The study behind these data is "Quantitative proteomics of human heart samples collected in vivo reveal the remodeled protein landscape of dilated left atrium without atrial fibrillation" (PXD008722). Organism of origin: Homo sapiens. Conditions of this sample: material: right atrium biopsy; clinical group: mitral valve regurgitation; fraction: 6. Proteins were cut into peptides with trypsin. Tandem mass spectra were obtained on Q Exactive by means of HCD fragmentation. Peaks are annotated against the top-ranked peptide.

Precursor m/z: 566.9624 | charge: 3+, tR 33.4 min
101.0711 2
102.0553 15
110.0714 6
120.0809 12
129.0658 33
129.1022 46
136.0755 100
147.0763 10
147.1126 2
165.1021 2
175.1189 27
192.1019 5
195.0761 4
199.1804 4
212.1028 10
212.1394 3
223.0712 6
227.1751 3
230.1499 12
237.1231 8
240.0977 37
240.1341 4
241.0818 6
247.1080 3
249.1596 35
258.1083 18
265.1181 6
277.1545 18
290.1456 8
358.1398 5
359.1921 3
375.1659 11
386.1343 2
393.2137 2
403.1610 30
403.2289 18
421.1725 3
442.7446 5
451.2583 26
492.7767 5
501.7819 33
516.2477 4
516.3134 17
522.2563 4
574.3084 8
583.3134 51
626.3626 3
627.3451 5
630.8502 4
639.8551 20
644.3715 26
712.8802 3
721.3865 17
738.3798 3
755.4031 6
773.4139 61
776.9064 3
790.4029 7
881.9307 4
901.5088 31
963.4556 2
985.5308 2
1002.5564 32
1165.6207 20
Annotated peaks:
mz,ion
101.0711,imm Q
102.0553,a1
136.0755,imm Y
175.1189,y1
199.1804,internal LL-CO
212.1394,internal TK-H2O
227.1751,internal LL
230.1499,internal TK
237.1231,internal YT-CO
240.0977,b2-H2O
241.0818,b2-NH3
247.1080,internal YT-H2O
249.1596,internal YL-CO
258.1083,b2
265.1181,internal YT
277.1545,internal YL
290.1456,y2
359.1921,internal TKE
393.2137,internal YTK
403.1610,b3-H2O
403.2289,y3
421.1725,b3
442.7446,y7-NH3²⁺
451.2583,y7²⁺
492.7767,y8-H2O²⁺
501.7819,y8²⁺
516.2477,b4-H2O
516.3134,y4
522.2563,internal YTKE
574.3084,y9-H2O²⁺
583.3134,y9²⁺
626.3626,y5-H2O
627.3451,y5-NH3
630.8502,y10-H2O²⁺
639.8551,y10²⁺
644.3715,y5
712.8802,y11-NH3²⁺
721.3865,y11²⁺
755.4031,y6-H2O
773.4139,y6
776.9064,y12-NH3²⁺
901.5088,y7
985.5308,y8-NH3
1002.5564,y8
1165.6207,y9
First choice: EQYLYTKEQLLDR [very strong]
Molecular formula: C76H119N19O25; Cleavages seen: 11 of 12; Source protein: Mitochondrial inner membrane m-AAA protease component AFG3L2 (AFG3L2, Q9Y4W6); Residues: 612-624; Species: Homo sapiens; Measured neutral mass: 1697.865 Da; Residues whose order the peaks leave open: E1-Q2